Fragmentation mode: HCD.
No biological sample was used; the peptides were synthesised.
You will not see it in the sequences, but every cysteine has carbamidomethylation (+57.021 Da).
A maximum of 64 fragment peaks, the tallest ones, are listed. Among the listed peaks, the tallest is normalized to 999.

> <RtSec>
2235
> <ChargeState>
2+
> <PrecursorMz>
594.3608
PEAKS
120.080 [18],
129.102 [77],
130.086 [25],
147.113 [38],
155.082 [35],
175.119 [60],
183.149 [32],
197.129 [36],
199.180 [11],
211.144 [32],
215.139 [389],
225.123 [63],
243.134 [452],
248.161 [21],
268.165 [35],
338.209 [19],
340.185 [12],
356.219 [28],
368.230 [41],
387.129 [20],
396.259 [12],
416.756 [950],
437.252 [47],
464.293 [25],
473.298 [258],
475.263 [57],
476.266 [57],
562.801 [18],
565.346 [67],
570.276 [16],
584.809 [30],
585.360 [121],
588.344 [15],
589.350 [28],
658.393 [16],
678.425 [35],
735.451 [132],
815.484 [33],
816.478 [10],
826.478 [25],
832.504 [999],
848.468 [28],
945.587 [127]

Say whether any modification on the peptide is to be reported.
None.

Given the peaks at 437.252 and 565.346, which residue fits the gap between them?
The observed gap, 128.094, agrees with the residue mass of lysine (K), 128.095.

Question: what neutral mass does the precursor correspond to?
Take the m/z, subtract 1.00728, multiply what remains by 2, and you get 1186.707 Da.

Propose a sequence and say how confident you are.
EILPGLKYVR
ID confidence: 99%

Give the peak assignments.
155.082 internal PG; 175.119 y1; 183.149 internal LP-28; 211.144 internal LP; 215.139 a2; 225.123 b2-18; 243.134 b2; 268.165 internal LPG; 338.209 b3-18; 356.219 b3; 368.230 y6^2; 396.259 internal PGLK; 416.756 y7^2; 437.252 y3; 473.298 y8^2; 565.346 y4; 585.360 prec-18^2; 658.393 internal PGLKYV; 678.425 y5; 735.451 y6; 815.484 y7-17; 832.504 y7; 945.587 y8

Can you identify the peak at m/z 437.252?
At m/z 437.252 the ion is y3, which denotes the last 3 residues (YVR), charge 1+.

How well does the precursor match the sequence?
Calculation gives m/z 594.3610, hence an error of -0.3 ppm.

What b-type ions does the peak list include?
b2 and b3.